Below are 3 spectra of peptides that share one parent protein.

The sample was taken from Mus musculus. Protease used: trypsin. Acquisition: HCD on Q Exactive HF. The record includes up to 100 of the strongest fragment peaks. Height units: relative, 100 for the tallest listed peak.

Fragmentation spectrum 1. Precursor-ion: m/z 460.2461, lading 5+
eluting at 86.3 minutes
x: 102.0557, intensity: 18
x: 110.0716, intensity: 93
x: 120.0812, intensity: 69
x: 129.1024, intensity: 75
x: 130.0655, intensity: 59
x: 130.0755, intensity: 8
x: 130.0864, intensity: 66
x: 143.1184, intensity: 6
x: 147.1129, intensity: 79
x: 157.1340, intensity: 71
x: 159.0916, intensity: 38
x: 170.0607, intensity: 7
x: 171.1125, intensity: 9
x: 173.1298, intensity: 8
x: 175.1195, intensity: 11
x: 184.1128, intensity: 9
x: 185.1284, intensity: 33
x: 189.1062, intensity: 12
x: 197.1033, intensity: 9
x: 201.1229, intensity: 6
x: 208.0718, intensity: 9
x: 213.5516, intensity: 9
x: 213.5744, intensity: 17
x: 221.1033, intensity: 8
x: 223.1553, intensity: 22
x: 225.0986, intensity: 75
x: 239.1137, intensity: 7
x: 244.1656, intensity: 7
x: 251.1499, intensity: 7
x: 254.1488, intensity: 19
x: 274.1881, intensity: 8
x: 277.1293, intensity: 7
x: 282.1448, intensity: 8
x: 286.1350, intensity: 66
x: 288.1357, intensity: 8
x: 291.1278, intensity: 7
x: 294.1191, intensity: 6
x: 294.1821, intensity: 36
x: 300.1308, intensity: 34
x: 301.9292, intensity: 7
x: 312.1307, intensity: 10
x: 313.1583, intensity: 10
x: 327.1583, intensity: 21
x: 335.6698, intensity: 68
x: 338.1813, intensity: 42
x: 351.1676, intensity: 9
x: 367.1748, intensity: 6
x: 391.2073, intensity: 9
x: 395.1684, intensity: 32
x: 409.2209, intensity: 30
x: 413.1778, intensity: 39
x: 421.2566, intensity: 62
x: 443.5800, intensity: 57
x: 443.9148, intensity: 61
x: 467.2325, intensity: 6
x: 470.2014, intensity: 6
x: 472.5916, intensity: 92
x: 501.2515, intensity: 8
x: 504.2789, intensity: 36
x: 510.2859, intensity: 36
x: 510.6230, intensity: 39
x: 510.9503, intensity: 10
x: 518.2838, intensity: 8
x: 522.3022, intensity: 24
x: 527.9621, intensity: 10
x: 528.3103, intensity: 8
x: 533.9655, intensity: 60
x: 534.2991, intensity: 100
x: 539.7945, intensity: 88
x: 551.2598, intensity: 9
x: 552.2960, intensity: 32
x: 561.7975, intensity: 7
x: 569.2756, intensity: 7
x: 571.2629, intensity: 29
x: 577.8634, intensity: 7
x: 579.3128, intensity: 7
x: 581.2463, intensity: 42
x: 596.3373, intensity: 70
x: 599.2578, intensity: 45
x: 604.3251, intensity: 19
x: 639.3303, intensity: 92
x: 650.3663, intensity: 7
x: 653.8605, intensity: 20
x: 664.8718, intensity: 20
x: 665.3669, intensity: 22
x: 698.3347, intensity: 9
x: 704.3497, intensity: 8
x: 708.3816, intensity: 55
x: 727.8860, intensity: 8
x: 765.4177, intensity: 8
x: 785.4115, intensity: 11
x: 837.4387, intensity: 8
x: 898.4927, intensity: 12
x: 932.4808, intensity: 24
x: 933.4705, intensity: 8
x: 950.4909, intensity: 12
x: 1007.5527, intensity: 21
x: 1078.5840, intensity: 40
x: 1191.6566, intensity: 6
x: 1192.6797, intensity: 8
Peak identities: imm H 110.0716; imm F 120.0812; y1-H2O 129.1024; y1-NH3 130.0864; VA-CO internal 143.1184; y1 147.1129; AL-CO internal 157.1340; imm W 159.0916; VA internal 171.1125; LS-CO internal 173.1298; AL internal 185.1284; SH-CO internal 197.1033; LS internal 201.1229; HT-H2O internal 221.1033; HI-CO internal 223.1553; SH internal 225.0986; HT internal 239.1137; HI internal 251.1499; TW internal 288.1357; b5-H2O²⁺ 291.1278; b3-H2O 294.1191; y2 294.1821; b5²⁺ 300.1308; b3 312.1307; LSH internal 338.1813; b4-H2O 395.1684; ALSH internal 409.2209; b4 413.1778; y12³⁺ 443.5800; y12³⁺+i 443.9148; y13³⁺ 472.5916; y9²⁺ 504.2789; y14³⁺ 510.2859; y14³⁺+i 510.6230; y15³⁺ 533.9655; y15³⁺+i 534.2991; y10²⁺ 539.7945; a5 571.2629; b5-H2O 581.2463; y11²⁺ 596.3373; b5 599.2578; y12²⁺ 664.8718; y13²⁺ 708.3816; y7 837.4387; y9 1007.5527; y10 1078.5840; y11 1191.6566
Plausible peptides:
1. SSHTWVALSHIAGLCNRAVFK (prob. 0.98)

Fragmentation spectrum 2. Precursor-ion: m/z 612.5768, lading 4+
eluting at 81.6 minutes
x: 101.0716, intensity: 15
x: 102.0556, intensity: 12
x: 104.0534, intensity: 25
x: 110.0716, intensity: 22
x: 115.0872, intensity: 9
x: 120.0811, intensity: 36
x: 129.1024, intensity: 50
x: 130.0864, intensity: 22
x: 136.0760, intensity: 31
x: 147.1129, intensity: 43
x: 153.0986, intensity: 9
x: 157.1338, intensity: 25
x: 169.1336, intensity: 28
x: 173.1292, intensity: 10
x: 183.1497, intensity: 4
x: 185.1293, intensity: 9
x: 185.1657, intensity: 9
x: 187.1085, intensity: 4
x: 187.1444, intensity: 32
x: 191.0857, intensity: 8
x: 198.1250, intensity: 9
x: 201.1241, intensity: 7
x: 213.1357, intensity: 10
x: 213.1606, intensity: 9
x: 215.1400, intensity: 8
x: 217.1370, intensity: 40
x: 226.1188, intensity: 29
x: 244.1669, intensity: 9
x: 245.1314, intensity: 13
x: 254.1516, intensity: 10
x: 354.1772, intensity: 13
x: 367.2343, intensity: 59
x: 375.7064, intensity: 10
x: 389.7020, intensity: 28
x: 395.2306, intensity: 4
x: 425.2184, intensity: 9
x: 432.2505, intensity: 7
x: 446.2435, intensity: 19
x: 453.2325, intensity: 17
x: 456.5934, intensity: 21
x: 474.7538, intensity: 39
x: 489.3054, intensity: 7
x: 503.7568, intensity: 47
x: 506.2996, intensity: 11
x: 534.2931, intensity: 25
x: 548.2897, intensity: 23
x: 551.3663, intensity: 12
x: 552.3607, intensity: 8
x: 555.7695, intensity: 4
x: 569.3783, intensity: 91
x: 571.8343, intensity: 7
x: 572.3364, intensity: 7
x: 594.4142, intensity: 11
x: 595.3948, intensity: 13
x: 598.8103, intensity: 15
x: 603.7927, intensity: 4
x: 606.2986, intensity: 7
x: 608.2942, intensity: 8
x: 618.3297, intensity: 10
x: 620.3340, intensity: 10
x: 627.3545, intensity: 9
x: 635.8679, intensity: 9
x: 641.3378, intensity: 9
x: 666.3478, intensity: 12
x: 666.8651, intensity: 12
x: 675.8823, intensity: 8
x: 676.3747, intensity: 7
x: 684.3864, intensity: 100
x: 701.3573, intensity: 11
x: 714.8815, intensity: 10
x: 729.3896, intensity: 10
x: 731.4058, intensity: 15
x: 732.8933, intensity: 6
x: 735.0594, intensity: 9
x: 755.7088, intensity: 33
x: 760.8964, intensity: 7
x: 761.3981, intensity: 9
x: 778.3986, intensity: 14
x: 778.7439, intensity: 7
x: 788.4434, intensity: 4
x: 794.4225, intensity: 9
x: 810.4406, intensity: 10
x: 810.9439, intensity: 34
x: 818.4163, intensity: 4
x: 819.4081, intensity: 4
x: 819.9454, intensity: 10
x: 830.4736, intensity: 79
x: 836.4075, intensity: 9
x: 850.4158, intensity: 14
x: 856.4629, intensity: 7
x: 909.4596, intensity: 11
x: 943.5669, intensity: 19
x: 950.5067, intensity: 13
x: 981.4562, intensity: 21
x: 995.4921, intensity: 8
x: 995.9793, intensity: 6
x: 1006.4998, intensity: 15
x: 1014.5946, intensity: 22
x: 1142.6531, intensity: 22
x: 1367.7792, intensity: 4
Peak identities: imm Q 101.0716; imm E 102.0556; imm M 104.0534; imm F 120.0811; y1-H2O 129.1024; y1-NH3 130.0864; y1 147.1129; a2 217.1370; b2 245.1314; PQQ internal 354.1772; PQQA internal 425.2184; y12³⁺ 456.5934; y10²⁺ 571.8343; y10²⁺+i 572.3364; y5 618.3297; y11-NH3²⁺ 627.3545; y11²⁺ 635.8679; y12-NH3²⁺ 675.8823; y12²⁺ 684.3864; y6 731.4058; y19³⁺ 735.0594; y20³⁺ 778.7439; y7 830.4736; b7 850.4158; y15²⁺ 856.4629; y8 943.5669; b8 981.4562; y9 1014.5946; y10 1142.6531; y12 1367.7792
Plausible peptides:
1. IMESFKNMVPQQALVIREGEK (prob. 0.99)

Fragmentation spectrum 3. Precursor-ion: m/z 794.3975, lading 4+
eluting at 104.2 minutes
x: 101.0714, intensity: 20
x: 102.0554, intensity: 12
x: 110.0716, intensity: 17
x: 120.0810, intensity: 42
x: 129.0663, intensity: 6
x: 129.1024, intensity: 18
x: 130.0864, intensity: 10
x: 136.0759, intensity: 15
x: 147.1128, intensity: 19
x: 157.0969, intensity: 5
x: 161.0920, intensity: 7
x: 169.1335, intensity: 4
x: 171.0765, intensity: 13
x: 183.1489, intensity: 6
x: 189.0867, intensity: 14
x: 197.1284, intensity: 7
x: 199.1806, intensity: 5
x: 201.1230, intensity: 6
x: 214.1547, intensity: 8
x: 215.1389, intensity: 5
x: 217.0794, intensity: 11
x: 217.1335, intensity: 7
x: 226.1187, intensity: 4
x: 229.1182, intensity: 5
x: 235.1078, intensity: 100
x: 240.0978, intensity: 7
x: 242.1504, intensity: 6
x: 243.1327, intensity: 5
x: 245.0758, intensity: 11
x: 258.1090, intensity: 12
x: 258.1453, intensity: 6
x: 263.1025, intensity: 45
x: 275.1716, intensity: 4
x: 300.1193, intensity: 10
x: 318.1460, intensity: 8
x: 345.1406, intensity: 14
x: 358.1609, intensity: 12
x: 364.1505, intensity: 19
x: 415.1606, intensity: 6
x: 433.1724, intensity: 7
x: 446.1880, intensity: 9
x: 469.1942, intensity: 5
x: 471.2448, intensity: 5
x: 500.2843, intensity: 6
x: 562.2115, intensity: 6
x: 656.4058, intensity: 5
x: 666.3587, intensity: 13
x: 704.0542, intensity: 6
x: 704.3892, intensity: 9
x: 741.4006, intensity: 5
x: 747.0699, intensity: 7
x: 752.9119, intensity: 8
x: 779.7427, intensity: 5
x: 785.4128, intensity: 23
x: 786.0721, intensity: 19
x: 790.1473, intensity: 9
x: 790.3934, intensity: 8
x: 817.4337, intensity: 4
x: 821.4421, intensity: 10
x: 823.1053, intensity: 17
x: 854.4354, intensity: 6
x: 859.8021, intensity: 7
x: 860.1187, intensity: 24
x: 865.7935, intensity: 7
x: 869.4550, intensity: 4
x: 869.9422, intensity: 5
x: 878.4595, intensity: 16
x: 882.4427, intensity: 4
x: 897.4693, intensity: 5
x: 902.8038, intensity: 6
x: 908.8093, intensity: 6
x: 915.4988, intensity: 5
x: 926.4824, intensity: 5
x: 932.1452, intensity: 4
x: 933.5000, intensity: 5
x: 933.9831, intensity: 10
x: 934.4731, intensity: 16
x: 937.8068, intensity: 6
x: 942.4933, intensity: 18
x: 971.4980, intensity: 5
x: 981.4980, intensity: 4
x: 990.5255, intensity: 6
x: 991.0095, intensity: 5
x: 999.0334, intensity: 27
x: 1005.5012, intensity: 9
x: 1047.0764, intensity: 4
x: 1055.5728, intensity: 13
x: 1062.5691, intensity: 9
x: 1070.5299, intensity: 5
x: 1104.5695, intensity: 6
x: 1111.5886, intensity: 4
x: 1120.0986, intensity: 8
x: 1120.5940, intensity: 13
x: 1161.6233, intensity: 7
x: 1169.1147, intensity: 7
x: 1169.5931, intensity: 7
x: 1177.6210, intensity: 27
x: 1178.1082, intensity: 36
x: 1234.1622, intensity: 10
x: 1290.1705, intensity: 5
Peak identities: imm Q 101.0714; imm E 102.0554; imm H 110.0716; imm F 120.0810; y1-H2O 129.1024; y1-NH3 130.0864; y1 147.1128; TS-CO internal 161.0920; TS-H2O internal 171.0765; TS internal 189.0867; ID-CO internal 201.1230; QI-CO internal 214.1547; EI-CO internal 215.1389; PQ internal 226.1187; ID internal 229.1182; a2 235.1078; EQ-H2O internal 240.0978; QI internal 242.1504; EI internal 243.1327; DE internal 245.0758; EQ internal 258.1090; y2-NH3 258.1453; b2 263.1025; y2 275.1716; SEQ internal 345.1406; IDE internal 358.1609; b3 364.1505; b4-H2O 433.1724; TSEQ internal 446.1880; IDEI internal 471.2448; y4 500.2843; b5-H2O 562.2115; y17³⁺ 666.3587; y18³⁺ 704.0542; y18³⁺+i 704.3892; y19³⁺ 747.0699; y13²⁺ 752.9119; y20³⁺ 785.4128; p-NH3⁴⁺ 790.1473; p-NH3⁴⁺+i 790.3934; y14²⁺ 821.4421; y21³⁺ 823.1053; y22³⁺ 865.7935; y15-H2O²⁺ 869.4550; y15-NH3²⁺ 869.9422; y15²⁺ 878.4595; y23³⁺ 908.8093; y8 915.4988; y16-H2O²⁺ 933.5000; y16-NH3²⁺ 933.9831; y24³⁺ 937.8068; y16²⁺ 942.4933; y25³⁺ 971.4980; y17-NH3²⁺ 990.5255; y17²⁺ 999.0334; y18-NH3²⁺ 1047.0764; y18²⁺ 1055.5728; y9 1062.5691; y19-NH3²⁺ 1111.5886; y19²⁺ 1120.0986; y19²⁺+i 1120.5940; y10 1161.6233; y20-NH3²⁺ 1169.1147; y20²⁺ 1177.6210; y21²⁺ 1234.1622
Plausible peptides:
1. DFTSEQIDEILQNHTEIVFARTSPQQK (prob. 0.99)

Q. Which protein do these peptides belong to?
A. Sodium/potassium-transporting ATPase subunit alpha-3 (Atp1a3, Q6PIC6).

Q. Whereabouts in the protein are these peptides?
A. IMESFKNMVPQQALVIREGEK (147-167), SSHTWVALSHIAGLCNRAVFK (404-424), DFTSEQIDEILQNHTEIVFARTSPQQK (662-688).

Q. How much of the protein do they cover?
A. 69 of its 1013 residues (7%).